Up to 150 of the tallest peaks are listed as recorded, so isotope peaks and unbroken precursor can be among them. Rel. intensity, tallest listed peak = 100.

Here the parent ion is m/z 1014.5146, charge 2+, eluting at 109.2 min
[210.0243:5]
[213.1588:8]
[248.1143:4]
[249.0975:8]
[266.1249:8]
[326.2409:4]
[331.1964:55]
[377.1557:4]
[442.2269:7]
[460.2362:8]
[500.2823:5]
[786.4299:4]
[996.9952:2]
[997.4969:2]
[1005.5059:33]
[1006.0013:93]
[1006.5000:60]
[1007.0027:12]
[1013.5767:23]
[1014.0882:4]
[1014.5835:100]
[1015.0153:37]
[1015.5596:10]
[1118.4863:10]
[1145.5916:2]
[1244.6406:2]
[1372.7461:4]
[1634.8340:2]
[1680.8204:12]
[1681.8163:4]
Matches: {"QHQFDKVEMVQVVEPSK": "firm, 99%"}
Elemental formula: C89H142N24O28S
Calculated monoisotopic mass: 2027.0146 Da
Error: +0.0 ppm
Share of listed intensity explained: 61%
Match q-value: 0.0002
Organism: Pseudomonas putida
Annotation:
248.1143 b2-H2O
249.0975 b2-NH3
266.1249 b2
331.1964 y3
377.1557 b3-NH3
442.2269 y4-H2O
460.2362 y4
786.4299 y7
1005.5059 precursor-H2O++
1006.0013 precursor-NH3++
1006.5000 precursor-NH3++ 13C
1007.0027 precursor-NH3++ 13C2
1145.5916 y10
1244.6406 y11
1372.7461 y12
1634.8340 y14
1680.8204 b14-NH3
1681.8163 b14-NH3 13C

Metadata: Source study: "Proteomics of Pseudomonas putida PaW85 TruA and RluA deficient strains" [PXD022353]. The sample was sourced from Pseudomonas putida KT2440. The sample: strain: PaW85 (KT2440 isogenic); material: whole cells; genotype: wild type; medium: M9 glucose + casamino acids; time: mid-log phase. Cleavage enzyme: trypsin. Acquisition was done on LTQ Orbitrap XL.